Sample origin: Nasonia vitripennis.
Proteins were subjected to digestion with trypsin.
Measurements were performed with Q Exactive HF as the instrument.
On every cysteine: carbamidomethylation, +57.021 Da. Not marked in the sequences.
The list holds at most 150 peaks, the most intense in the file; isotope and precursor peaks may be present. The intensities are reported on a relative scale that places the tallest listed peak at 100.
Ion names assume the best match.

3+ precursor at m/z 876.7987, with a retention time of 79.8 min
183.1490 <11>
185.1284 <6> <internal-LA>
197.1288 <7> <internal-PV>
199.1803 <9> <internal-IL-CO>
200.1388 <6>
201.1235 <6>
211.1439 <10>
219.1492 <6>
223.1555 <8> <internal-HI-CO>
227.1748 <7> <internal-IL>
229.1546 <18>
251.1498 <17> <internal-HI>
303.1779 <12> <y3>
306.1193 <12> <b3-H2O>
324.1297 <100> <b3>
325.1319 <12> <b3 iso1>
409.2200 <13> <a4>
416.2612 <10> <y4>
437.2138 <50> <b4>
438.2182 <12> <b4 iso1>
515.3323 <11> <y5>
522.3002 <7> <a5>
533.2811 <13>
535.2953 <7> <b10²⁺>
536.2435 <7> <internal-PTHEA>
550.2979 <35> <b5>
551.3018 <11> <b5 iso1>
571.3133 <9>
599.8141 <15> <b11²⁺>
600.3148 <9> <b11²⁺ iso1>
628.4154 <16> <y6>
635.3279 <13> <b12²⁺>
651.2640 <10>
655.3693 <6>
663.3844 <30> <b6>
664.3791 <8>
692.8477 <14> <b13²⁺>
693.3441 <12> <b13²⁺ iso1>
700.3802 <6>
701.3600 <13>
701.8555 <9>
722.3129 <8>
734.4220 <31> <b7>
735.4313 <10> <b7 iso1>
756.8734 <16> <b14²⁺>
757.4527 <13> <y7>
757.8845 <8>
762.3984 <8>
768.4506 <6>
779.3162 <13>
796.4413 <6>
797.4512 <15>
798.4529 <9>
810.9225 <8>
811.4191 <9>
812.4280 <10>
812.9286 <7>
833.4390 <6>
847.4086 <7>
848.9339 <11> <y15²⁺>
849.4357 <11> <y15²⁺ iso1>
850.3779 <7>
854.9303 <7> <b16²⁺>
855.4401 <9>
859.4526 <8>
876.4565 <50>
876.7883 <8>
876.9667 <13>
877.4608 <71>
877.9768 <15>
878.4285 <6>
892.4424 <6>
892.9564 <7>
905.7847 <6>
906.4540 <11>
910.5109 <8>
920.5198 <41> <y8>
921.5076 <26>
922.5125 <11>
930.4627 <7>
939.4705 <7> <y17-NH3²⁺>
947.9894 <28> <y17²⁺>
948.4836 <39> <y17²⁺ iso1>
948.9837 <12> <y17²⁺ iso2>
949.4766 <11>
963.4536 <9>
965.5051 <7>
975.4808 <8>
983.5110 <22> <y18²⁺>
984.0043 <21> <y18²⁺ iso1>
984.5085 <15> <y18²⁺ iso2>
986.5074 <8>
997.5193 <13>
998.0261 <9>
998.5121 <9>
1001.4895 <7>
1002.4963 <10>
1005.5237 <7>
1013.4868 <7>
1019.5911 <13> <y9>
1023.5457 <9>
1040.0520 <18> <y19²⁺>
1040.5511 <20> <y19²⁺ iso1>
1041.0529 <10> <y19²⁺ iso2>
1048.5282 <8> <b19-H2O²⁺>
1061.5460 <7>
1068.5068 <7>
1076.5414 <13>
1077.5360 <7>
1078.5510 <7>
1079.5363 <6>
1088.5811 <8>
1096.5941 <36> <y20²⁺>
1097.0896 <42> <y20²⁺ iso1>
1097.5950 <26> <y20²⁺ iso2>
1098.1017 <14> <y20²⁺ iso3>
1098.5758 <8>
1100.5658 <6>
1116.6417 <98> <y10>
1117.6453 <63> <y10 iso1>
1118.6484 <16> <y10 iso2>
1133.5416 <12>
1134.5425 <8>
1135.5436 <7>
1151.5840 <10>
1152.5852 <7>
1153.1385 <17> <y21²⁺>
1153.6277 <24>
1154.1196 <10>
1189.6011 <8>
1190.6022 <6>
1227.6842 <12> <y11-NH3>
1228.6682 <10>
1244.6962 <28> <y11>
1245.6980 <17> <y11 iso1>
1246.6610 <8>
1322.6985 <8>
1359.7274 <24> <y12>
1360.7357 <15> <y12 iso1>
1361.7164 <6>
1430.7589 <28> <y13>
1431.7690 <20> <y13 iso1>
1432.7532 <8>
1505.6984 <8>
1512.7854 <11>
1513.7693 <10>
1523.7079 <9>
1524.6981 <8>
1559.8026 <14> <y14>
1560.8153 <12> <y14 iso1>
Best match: DAHILLAPTHEADQPVYEIVLGAR
Confidence: 99%
Modifications: none; Elemental formula: C118H186N32O36; Mass error: +1.3 ppm; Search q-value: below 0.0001; Source protein: Farnesoic acid O-methyl transferase domain-containing protein (100123099, A0A7M7G815); Position in protein: 61-84; Stretches of unproven order: D1-H3, P8-T9, G22-R24